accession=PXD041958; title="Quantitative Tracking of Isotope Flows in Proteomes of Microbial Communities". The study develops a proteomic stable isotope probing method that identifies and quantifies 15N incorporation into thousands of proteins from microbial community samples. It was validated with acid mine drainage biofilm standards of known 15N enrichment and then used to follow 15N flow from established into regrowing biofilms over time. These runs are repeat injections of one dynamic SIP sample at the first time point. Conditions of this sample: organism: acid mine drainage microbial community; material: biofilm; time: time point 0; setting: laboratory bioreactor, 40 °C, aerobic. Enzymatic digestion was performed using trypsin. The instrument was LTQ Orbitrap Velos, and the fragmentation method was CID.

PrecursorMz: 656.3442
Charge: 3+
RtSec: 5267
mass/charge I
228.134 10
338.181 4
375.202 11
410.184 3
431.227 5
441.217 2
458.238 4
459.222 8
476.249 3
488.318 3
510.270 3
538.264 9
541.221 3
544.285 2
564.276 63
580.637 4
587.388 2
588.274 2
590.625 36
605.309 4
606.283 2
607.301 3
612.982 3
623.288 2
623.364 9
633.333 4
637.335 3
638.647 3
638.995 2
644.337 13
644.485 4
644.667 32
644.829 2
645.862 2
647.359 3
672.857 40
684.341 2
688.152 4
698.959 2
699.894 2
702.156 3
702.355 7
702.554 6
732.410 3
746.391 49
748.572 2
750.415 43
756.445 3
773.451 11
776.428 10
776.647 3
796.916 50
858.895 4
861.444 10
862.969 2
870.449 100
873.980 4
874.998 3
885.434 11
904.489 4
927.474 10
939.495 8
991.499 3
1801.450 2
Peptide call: LNFTFGSVEQLEEGIKR - 90%
Elemental formula: C88H139N23O28
Monoisotopic mass: 1966.0160 Da
Precursor mass error: -2.7 ppm
Matched intensity: 45%
Backbone bonds with an ion: 5 of 16
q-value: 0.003
Neutral mass: 1966.011 Da
Residues whose order the peaks leave open: G6-R17
Ions assigned: 228.134 (b2), 375.202 (b3), 458.238 (b4-H2O), 459.222 (b4-NH3), 476.249 (b4), 580.637 (y15+++), 605.309 (b5-H2O), 672.857 (y12++), 746.391 (y13++), 796.916 (y14++), 861.444 (y15-H2O++), 870.449 (y15++), 927.474 (y16++)